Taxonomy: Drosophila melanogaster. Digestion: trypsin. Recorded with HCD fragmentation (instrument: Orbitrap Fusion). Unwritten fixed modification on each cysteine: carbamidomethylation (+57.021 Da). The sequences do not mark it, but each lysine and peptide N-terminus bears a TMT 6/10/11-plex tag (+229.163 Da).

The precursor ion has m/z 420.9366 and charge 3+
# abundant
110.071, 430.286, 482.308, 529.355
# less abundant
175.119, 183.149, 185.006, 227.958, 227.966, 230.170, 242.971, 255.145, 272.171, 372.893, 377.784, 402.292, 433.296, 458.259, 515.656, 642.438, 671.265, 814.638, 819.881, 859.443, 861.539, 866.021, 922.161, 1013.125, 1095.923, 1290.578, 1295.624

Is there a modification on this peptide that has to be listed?
Modifications to report: none.

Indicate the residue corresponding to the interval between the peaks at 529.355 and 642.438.
Observed 113.083, residue mass 113.084, matched to leucine or isoleucine (L/I).

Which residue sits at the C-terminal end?
The residue is arginine (R).

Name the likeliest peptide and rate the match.
1. SIVLHPLPR	0.99

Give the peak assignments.
H immonium (110.07); b3 (529.36); y4 (482.31); b2 (430.29); b4 (642.44); y1 (175.12); whole tag (230.17); y2-NH3 (255.15); y2 (272.17); a2 (402.29)

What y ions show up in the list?
y1, y2 and y4.

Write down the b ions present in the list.
b2, b3 and b4.